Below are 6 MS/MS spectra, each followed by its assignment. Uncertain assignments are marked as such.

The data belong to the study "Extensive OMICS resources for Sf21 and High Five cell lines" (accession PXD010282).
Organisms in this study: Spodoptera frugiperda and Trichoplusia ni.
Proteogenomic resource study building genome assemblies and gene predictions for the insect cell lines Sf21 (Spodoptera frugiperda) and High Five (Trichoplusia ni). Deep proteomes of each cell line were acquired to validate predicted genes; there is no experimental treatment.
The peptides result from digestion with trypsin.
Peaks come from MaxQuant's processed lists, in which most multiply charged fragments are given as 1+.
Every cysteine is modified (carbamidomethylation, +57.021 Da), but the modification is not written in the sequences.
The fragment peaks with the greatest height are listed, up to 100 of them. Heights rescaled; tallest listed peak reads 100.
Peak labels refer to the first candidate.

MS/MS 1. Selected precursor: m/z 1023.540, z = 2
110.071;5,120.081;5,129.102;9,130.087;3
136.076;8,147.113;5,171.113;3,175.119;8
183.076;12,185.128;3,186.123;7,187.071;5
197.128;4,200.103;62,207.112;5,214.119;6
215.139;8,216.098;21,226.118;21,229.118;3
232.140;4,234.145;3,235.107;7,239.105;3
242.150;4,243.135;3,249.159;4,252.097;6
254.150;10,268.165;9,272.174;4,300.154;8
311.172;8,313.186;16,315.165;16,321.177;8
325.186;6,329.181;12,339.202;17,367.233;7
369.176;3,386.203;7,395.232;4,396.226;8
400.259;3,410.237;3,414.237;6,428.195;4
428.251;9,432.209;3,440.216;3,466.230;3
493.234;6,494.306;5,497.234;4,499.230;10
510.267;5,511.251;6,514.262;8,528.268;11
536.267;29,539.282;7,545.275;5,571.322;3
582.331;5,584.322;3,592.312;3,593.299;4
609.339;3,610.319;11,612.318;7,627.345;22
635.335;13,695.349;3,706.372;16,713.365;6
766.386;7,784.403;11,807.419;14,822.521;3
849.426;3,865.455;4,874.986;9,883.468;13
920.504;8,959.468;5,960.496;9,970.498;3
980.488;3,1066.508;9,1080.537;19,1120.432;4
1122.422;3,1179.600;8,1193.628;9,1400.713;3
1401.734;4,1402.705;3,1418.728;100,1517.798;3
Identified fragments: y13 at 1418.728, b2 at 200.103, y5 at 536.267, b6 at 627.345, PQ internal at 226.118, TN internal at 216.098, y10 at 1080.537, PQI internal at 339.202, y7 at 706.372, b3 at 313.186, TNV internal at 315.165, y8 at 807.419, y6 at 635.335, b2-NH3 at 183.076, ITN internal at 329.181, b6-NH3 at 610.319, PQIC internal at 499.230, y11 at 1193.628, ITNV internal at 428.251, y1-H2O at 129.102, y9 at 920.504, NVP internal at 311.172, b4-H2O at 396.226, y3 at 321.177, IT internal at 215.139, PQICL internal at 612.318, AVSQ internal at 386.203, NV-CO internal at 186.123, b4 at 414.237, b5-NH3 at 511.251, NV internal at 214.119, PQICLT internal at 713.365, VPQ internal at 325.186, b5-H2O at 510.267, y1 at 147.113, QI internal at 242.150, VP internal at 197.128, y2 at 234.145, y14 at 1517.798, y4-NH3 at 432.209, y13-H2O at 1400.713, AV internal at 171.113, b6-H2O at 609.339, y1-NH3 at 130.087
Assignment: AQITNVPQICLTAVSQSSK as its M+1 isotope
Confidence in the match: 99%
Mods: only the fixed ones
Neutral mass: 2045.065 Da (M+1 peak)
Residues the ladder does not order: A1-Q2, P7-Q8, S15-Q16

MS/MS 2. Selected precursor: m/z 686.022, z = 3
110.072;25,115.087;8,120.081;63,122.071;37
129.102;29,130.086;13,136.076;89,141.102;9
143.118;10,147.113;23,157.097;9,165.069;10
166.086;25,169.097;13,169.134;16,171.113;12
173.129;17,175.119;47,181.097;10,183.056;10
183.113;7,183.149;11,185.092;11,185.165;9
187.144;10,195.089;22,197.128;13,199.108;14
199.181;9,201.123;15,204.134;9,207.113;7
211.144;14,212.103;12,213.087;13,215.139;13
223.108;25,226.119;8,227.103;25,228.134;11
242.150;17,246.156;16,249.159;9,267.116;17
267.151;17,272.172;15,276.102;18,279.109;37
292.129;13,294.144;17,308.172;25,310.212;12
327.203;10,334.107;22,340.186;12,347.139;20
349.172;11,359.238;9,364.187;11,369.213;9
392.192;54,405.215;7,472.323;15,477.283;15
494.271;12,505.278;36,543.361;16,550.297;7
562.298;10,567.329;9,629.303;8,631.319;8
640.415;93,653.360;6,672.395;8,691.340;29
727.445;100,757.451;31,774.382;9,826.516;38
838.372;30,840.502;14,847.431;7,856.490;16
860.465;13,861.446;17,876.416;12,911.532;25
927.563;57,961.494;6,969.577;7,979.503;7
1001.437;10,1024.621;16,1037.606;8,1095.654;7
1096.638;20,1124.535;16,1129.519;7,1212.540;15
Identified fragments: y7 at 727.445, y6 at 640.415, imm Y at 136.076, y9 at 927.563, y1 at 175.119, y8 at 826.516, b7 at 838.372, imm H at 110.072, y5 at 543.361, y2 at 246.156, b10-H2O at 1212.540, y4 at 472.323, b8 at 1001.437, SPAL internal at 369.213, y3 at 359.238, y10-H2O at 1037.606, y15³⁺ at 550.297
Assignment: (fo)-HELLGEMYQTVSPALIAR
Confidence in the match: 40%
Neutral mass: 2055.044 Da

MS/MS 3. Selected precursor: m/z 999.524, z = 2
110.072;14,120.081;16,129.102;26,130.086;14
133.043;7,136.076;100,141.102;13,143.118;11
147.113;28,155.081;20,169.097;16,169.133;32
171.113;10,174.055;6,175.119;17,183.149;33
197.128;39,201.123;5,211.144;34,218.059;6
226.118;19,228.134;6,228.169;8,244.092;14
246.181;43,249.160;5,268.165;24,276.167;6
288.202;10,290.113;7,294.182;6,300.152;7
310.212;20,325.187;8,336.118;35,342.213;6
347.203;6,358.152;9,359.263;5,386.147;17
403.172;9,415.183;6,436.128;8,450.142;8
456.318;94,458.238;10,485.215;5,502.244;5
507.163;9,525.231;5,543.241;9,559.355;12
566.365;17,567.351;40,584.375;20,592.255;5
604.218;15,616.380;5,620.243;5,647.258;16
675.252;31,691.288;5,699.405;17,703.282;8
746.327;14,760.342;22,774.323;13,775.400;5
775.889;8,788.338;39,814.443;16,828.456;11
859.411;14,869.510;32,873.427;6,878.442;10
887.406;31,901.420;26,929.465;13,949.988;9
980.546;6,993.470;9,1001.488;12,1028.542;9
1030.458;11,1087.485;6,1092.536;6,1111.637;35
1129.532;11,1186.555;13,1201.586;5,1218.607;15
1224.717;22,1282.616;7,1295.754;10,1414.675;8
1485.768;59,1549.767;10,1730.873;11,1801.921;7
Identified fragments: y4 at 456.318, y2 at 246.181, y5-NH3 at 567.351, b2 at 197.128, y10 at 1111.637, a2 at 169.133, y8 at 869.510, PAGCW(diox)A internal at 675.252, b8 at 887.406, y1 at 147.113, y1-H2O at 129.102, b3 at 268.165, y11 at 1224.717, PIV internal at 310.212, y5 at 584.375, PAG internal at 226.118, y6 at 699.405, PAGC internal at 386.147, PAGCW(diox) internal at 604.218, a8 at 859.411, a7 at 746.327, y1-NH3 at 130.086, b11 at 1186.555, b7 at 774.323, b10 at 1129.532, y15 at 1730.873, y12 at 1295.754, AGCW(diox) internal at 507.163, y17²⁺ at 949.988, b4 at 325.187, b6 at 703.282, GCW(diox) internal at 436.128, b13 at 1414.675, y2-H2O at 228.169, CW(diox)A internal at 450.142, y16 at 1801.921, imm C(cam) at 133.043, IEG internal at 300.152, y9-H2O at 980.546, EGID internal at 415.183, b5 at 485.215, y3 at 359.263
Assignment: VPAGCW(diox)ALIEGIDQPIVK
Confidence in the match: 90%
Mods: dioxidation on W6
Neutral mass: 1997.033 Da
Residues the ladder does not order: I9-E10

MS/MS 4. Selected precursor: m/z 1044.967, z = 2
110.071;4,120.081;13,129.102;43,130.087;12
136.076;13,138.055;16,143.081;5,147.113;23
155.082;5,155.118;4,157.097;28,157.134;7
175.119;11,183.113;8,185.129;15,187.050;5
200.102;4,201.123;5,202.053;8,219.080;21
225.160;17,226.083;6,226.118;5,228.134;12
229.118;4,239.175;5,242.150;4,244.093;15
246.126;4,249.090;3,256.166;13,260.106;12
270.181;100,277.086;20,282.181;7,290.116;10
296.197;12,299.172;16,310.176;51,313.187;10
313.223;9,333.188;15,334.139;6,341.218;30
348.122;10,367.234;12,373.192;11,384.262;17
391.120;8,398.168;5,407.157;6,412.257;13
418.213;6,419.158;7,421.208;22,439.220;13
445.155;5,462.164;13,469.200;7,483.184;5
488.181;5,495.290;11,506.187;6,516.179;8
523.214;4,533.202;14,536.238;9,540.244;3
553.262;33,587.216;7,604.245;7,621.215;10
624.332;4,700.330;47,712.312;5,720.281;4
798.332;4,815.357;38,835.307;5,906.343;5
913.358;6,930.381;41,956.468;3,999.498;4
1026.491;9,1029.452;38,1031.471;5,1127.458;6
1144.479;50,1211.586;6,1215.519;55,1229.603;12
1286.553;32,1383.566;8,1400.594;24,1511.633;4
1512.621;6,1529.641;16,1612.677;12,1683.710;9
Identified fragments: b3 at 270.181, y10 at 1215.519, y2 at 310.176, y9 at 1144.479, y5 at 700.330, a2 at 129.102, y7 at 930.381, y6 at 815.357, y8 at 1029.452, y4 at 553.262, y11 at 1286.553, b4 at 341.218, b2 at 157.097, y12 at 1400.594, y1 at 147.113, y3-H2O at 421.208, AM(ox) internal at 219.080, M(ox)E internal at 277.086, a5 at 384.262, y13 at 1529.641, EN internal at 244.093, LA internal at 185.129, imm F at 120.081, y3 at 439.220, imm Y at 136.076, b5 at 412.257, AM(ox)EN internal at 462.164, LAA internal at 256.166, y14-CH4SO at 1612.677, y1-NH3 at 130.087, b6-CH4SO at 495.290, AAM(ox) internal at 290.116, AM(ox)E internal at 348.122, a4 at 313.223, y4-NH3 at 536.238, y15-CH4SO at 1683.710, y12-NH3 at 1383.566, LA-CO internal at 157.134, AAM(ox)E internal at 419.158, y13-NH3 at 1512.621, y9-NH3 at 1127.458, DFNE internal at 506.187, y7-NH3 at 913.358, EN-H2O internal at 226.083, NEY internal at 407.157, DVDD internal at 445.155, AA internal at 143.081, y13-H2O at 1511.633, b7-CH4SO at 624.332, y6-NH3 at 798.332, M(ox)E-CO internal at 249.090
Assignment: GVLAAM(ox)ENAADVDDFNEYK as its M+1 isotope
Confidence in the match: 99%
Mods: oxidation on M6
Neutral mass: 2087.919 Da (M+1 peak)
Residues the ladder does not order: G1-V2

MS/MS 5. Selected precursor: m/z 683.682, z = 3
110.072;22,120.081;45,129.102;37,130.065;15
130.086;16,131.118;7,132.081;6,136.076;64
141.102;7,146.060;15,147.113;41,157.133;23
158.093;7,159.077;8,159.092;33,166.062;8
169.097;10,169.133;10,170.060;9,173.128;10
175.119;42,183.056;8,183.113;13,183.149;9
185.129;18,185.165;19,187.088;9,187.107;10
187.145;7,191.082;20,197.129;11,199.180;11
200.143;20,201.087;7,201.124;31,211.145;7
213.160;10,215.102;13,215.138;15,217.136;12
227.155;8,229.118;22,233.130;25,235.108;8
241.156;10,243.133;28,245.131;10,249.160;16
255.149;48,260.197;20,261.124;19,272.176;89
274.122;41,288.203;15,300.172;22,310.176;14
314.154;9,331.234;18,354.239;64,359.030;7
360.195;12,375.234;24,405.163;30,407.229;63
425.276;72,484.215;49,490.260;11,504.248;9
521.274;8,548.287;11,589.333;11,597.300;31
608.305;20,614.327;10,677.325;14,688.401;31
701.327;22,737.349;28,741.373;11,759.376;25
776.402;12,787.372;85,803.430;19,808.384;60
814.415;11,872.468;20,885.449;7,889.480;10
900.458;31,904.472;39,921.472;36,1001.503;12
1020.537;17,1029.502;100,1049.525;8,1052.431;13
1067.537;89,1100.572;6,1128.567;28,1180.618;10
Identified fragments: b8 at 1029.502, b6 at 787.372, imm Y at 136.076, y3 at 407.229, y7 at 808.384, b4 at 484.215, y1 at 147.113, y1-H2O at 129.102, y8 at 921.472, imm W at 159.092, b5 at 597.300, b7 at 900.458, y6 at 737.349, b9 at 1128.567, a6 at 759.376, y5 at 608.305, a7 at 872.468, y9 at 1020.537, y1-NH3 at 130.086, y2 at 310.176, a8 at 1001.503, y4-NH3 at 504.248, y4 at 521.274, a9 at 1100.572
Assignment: RDPDLW(kyn)LEVLAESNPYK
Confidence in the match: 90%
Mods: oxidation to kynurenine on W6
Neutral mass: 2048.024 Da
Residues the ladder does not order: R1-D4

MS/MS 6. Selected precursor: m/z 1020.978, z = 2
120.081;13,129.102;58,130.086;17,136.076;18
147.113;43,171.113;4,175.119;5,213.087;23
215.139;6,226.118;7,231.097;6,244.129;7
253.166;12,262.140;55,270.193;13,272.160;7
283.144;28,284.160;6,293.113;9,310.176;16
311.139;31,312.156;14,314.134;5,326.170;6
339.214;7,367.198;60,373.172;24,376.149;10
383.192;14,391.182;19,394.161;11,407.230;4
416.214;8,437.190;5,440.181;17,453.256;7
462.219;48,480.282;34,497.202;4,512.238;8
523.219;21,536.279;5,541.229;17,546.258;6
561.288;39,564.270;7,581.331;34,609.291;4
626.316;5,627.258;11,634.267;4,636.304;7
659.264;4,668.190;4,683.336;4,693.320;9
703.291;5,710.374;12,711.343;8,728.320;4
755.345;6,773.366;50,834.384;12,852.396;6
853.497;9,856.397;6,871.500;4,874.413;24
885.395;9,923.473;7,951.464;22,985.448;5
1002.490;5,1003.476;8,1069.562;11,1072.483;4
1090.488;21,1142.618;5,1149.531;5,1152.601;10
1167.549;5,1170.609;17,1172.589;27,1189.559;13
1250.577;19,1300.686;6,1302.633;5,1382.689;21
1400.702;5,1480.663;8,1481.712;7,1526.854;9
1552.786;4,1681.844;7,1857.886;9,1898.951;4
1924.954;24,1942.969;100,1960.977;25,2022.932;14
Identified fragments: y1-H2O at 129.102, y2 at 262.140, y7 at 773.366, y4 at 462.219, y1 at 147.113, y5 at 561.288, y8 at 874.413, y3-H2O at 373.172, PD internal at 213.087, b8 at 951.464, b13-H3PO4 at 1382.689, y10 at 1090.488, y3 at 391.182, b11-H2O at 1250.577, y1-NH3 at 130.086, b11-H3PO4 at 1170.609, PDV internal at 312.156, PDVA internal at 383.192, b2 at 270.193, y11 at 1189.559, b2-NH3 at 253.166, b7-H2O at 834.384, b10-H3PO4 at 1069.562, PDVAED internal at 627.258, b13 at 1480.663, NTSI internal at 416.214, PDVAE internal at 512.238, b16-H3PO4 at 1681.844, b3-H3PO4 at 339.214, b4-H3PO4 at 453.256, a8 at 923.473, y2-H2O at 244.129, ET internal at 231.097, y8-H2O at 856.397, b7 at 852.396, b10-H2O at 1149.531, b10 at 1167.549, y9-H2O at 985.448, TPD internal at 314.134, b3 at 437.190, y12 at 1302.633, VA internal at 171.113, b5-H2O at 634.267, b15-H3PO4 at 1552.786, y10-H2O at 1072.483
Assignment: IRS(ph)NTSIVSETPDVAEDK
Confidence in the match: 98%
Mods: phosphorylation on S3
Neutral mass: 2039.941 Da
Residues the ladder does not order: I1-R2, N4-S6, S9-E10, P12-D13